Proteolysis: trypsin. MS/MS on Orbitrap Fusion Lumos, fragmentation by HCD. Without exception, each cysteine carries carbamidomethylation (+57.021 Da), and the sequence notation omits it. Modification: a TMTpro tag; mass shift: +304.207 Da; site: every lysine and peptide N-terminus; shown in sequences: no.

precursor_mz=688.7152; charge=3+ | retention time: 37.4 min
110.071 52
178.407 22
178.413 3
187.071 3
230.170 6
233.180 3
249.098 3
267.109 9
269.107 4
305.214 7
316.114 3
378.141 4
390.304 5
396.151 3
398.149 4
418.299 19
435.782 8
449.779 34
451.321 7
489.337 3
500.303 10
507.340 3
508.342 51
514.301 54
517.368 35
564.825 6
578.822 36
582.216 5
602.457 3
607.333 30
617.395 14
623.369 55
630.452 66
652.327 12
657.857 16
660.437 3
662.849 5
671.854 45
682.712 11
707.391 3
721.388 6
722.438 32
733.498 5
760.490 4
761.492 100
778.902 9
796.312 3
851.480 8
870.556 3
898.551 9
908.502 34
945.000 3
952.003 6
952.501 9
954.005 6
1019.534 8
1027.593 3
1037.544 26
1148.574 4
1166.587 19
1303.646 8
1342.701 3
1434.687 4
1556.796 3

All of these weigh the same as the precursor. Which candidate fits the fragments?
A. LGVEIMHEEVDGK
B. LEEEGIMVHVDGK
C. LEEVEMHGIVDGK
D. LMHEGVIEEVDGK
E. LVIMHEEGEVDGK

The answer is E, LVIMHEEGEVDGK. Series b and y, matched ions: 12 for A, 10 for B, 10 for C, 12 for D and 26 for E.

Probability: 0.99
Interpreted peaks: {"451.32": "y1", "508.34": "y2", "623.37": "y3", "722.44": "y4", "851.48": "y5", "908.50": "y6", "1037.54": "y7", "1166.59": "y8", "1303.65": "y9", "652.33": "y9 2+", "1434.69": "y10", "418.30": "b1", "517.37": "b2", "630.45": "b3", "761.49": "b4", "898.55": "b5", "449.78": "b5 2+", "1027.59": "b6", "514.30": "b6 2+", "578.82": "b7 2+", "607.33": "b8 2+", "1342.70": "b9", "671.85": "b9 2+", "721.39": "b10 2+", "1556.80": "b11", "778.90": "b11 2+", "1019.53": "y7-H2O", "1148.57": "y8-H2O", "662.85": "b9-H2O 2+", "390.30": "a1", "602.46": "a3", "733.50": "a4", "870.56": "a5", "682.71": "precursor-H2O 3+", "187.07": "int(EG)", "249.10": "int(HE-H2O)", "267.11": "int(HE)", "269.11": "int(MH)", "316.11": "int(EEG)", "378.14": "int(HEE-H2O)", "396.15": "int(HEE)", "398.15": "int(MHE)", "110.07": "H immonium", "305.21": "cleaved tag"}